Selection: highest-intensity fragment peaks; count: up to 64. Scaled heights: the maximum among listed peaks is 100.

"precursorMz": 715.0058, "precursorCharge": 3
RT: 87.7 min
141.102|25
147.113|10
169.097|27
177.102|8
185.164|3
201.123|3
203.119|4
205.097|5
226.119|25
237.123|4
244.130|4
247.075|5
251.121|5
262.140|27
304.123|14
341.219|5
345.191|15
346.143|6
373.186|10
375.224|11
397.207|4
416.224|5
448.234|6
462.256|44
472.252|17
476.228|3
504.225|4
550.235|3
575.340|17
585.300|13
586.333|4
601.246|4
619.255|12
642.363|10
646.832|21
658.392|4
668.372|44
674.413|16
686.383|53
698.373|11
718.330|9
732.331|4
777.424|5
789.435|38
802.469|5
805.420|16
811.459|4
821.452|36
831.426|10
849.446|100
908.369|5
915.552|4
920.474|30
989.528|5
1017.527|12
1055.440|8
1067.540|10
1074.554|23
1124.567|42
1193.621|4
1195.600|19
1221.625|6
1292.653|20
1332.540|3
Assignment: DEDARYSAFYNLLHC[Carbamidomethyl]LR
Probability correct: 90%
Elemental formula: C94H139N27O29S
Theoretical neutral mass: 2141.9953 Da
Error: +0.1 ppm
Explained intensity: 6%
Precursor neutral mass: 2141.996 Da
Order taken from the database: D1-A8, Y10-N11, C15-R17
Peaks accounted for: 448.234 y3, 585.300 y4, 698.373 y5, 811.459 y6, 908.369 b8, 1055.440 b9, 1332.540 b11, 601.246 b10-NH3++
Probably mixed in: VRTDITYPAGFMDVISIDK (3+, m/z 714.37): 147.113 y1, 262.140 y2, 375.224 y3, 462.256 y4, 472.252 b4, 575.340 y5, 686.383 b6, 789.435 y7, 849.446 b7, 920.474 y8, 1017.527 b9, 1067.540 y9, 1074.554 b10, 1124.567 y10, 1195.600 y11, 1221.625 b11, 1292.653 y12

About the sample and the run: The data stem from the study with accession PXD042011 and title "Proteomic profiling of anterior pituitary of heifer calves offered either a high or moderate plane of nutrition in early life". Source organism: Bos taurus. Sample conditions: material: anterior pituitary; time: 21 weeks of age. Cleavage enzyme: trypsin. Acquired on Q Exactive HF with HCD.